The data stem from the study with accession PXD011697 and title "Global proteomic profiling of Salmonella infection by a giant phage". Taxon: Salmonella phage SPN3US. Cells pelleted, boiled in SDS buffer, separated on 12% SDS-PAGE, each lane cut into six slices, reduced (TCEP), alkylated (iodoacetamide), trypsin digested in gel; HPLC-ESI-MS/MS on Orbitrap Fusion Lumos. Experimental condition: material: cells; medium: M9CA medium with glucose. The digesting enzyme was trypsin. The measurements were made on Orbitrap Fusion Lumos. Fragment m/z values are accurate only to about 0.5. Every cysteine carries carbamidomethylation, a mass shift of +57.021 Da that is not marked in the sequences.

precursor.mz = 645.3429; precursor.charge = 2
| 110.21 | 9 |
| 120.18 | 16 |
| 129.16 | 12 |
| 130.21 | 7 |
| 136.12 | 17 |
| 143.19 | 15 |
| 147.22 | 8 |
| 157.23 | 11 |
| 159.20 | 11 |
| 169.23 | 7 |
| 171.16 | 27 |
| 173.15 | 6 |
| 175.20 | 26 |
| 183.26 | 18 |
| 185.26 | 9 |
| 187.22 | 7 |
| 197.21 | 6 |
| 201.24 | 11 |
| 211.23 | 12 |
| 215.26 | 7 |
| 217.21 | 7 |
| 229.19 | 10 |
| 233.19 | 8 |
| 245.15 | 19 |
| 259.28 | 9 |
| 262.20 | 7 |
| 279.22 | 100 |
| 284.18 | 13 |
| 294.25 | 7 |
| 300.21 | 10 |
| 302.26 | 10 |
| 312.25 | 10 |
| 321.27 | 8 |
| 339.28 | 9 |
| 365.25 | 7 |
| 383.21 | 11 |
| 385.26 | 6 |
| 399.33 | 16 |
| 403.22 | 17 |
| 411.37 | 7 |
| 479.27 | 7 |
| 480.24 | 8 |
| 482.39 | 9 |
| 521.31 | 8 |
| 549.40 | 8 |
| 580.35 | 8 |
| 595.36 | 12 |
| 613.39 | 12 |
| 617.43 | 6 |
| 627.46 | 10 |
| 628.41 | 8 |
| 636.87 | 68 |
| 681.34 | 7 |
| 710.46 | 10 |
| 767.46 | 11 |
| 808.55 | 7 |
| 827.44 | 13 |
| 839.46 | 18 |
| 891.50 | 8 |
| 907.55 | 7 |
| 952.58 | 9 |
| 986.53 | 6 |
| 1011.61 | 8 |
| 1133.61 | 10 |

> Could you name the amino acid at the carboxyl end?
It is arginine (R).

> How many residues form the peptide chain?
Length: 10 residues.

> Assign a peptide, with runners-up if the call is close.
RFFPFGSLYR, probability 99%

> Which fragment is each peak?
- 120.18: imm F
- 129.16: a_1
- 136.12: imm Y
- 157.23: y_1-H2O
- 175.20: y_1
- 321.27: y_2-NH3
- 521.31: y_4-NH3
- 595.36: y_5
- 839.46: y_7 or b_7
- 952.58: b_8
- 986.53: y_8
- 1133.61: y_9

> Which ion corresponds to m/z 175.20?
m/z 175.20, ion y_1, the last residue (R), charge 1+.

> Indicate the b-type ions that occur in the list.
b8.